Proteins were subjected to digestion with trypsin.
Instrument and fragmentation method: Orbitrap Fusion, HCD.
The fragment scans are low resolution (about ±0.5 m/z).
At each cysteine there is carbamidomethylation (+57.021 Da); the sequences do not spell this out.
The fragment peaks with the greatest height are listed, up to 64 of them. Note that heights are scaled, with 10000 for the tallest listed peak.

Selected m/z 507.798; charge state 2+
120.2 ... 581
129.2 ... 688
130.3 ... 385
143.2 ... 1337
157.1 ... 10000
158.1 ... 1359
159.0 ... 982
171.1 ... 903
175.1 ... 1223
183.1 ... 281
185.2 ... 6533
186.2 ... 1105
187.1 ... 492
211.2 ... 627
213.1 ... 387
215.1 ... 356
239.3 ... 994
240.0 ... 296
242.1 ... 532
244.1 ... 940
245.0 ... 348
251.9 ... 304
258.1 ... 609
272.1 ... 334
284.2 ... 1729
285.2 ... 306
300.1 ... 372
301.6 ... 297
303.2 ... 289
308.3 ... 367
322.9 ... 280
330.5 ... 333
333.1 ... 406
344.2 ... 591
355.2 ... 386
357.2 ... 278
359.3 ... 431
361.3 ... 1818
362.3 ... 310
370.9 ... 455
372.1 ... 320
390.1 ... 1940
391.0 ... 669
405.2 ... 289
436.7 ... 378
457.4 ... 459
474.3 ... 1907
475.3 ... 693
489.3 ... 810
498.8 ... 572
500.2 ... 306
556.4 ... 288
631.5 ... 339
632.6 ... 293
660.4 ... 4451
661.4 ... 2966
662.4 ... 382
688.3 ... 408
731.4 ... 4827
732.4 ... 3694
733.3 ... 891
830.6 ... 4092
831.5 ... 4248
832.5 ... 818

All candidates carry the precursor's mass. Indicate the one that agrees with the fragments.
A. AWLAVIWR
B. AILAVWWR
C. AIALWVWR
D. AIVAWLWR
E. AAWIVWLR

D (AIVAWLWR).

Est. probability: 99%
Assignments:
y1: 175.1
y2: 361.3
y3: 474.3
y4: 660.4
y5: 731.4
y6: 830.6
b2: 185.2
b3: 284.2
b4: 355.2
y2-NH3: 344.2
a2: 157.1
precursor-H2O++: 498.8
y2 M+1: 362.3
y3 M+1: 475.3